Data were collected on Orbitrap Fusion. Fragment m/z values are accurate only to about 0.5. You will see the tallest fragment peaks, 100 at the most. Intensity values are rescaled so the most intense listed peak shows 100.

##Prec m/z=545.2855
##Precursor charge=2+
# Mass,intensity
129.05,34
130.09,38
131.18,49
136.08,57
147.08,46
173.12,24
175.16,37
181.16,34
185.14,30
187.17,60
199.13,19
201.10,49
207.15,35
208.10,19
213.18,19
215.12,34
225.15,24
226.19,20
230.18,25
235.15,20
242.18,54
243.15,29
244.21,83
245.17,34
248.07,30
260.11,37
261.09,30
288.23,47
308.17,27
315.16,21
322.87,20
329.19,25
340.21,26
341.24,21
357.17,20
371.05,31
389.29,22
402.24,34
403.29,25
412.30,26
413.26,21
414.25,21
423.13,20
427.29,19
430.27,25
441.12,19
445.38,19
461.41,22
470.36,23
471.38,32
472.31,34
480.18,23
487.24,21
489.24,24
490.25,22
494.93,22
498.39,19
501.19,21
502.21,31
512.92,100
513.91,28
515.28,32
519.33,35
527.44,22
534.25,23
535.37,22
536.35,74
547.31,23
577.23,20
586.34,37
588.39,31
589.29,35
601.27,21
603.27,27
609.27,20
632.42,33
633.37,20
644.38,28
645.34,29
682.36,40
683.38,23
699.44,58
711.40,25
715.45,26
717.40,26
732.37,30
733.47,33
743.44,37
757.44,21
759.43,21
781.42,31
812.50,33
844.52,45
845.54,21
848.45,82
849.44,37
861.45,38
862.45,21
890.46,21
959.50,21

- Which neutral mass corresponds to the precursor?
  The value is 1088.556 Da, the product of (m/z − 1.00728) and 2.

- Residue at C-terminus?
  Lysine, symbol K.

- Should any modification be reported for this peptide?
  Yes. To report: oxidation on M7.

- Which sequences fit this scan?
  IDQTIQM[Oxidation]PK
Match probability: 0.98

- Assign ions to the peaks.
  147.08 y_1 | 244.21 y_2 | 519.33 y_4 | 632.42 y_5 | 733.47 y_6 | 861.45 y_7 | 357.17 b_3 | 699.44 b_6 | 715.45 y_6-18 | 959.50 y_8-17 | 340.21 b_3-17 | 201.10 a_2 | 329.19 a_3 | 536.35 p-18^2 | 862.45 y_7 M+1

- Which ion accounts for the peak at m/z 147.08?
  The peak at m/z 147.08 is y_1: the last residue (K), charge 1+.

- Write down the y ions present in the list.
  y1, y2, y4, y5, y6 and y7.

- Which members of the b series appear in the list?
  b3 and b6.